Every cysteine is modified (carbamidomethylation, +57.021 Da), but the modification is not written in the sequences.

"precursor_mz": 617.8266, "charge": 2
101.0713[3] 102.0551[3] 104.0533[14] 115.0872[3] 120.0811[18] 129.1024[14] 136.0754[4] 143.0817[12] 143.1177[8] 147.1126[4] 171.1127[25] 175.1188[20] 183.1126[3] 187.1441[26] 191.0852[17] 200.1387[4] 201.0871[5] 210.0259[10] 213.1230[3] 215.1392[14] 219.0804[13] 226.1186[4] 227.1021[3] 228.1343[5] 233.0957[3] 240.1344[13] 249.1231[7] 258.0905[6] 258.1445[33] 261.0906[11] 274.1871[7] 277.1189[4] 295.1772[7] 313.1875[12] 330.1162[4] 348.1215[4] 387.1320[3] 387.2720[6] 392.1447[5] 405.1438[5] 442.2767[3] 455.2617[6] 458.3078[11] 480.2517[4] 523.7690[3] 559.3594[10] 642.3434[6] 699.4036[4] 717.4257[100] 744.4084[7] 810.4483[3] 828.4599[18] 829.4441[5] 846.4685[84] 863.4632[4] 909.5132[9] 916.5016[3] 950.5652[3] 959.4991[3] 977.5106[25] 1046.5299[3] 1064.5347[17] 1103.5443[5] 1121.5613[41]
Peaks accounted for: 175.1188 [y1 +R], 274.1871 [y2 +V], 387.2720 [y3 +L], 458.3078 [y4 +A], 559.3594 [y5 +T], 717.4257 [y7 +TG], 846.4685 [y8 +E], 977.5106 [y9 +M], 1064.5347 [y10 +S], 1121.5613 [y11 +G], 171.1127 [b2 +LG], 258.1445 [b3 +S], 828.4599 [y8-H2O], 829.4441 [y8-NH3], 959.4991 [y9-H2O], 480.2517 [y9-H2O 2+], 1046.5299 [y10-H2O], 523.7690 [y10-H2O 2+], 1103.5443 [y11-H2O], 240.1344 [b3-H2O], 143.1177 [a2], 191.0852 [internal SM-CO], 219.0804 [internal SM], 233.0957 [internal ME-CO], 261.0906 [internal ME], 348.1215 [internal SME], 405.1438 [internal GSME], 102.0551 [imm(E)], 104.0533 [imm(M)]
Best hit: LGSMETGTALVR, firm
Modified residues: none; Share of listed intensity explained: 69%; Bond coverage: 10 of 11; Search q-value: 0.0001; Neutral mass: 1233.639 Da

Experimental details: Proteolysis: trypsin. The fragmentation method was HCD, and the measurements were made on Q Exactive.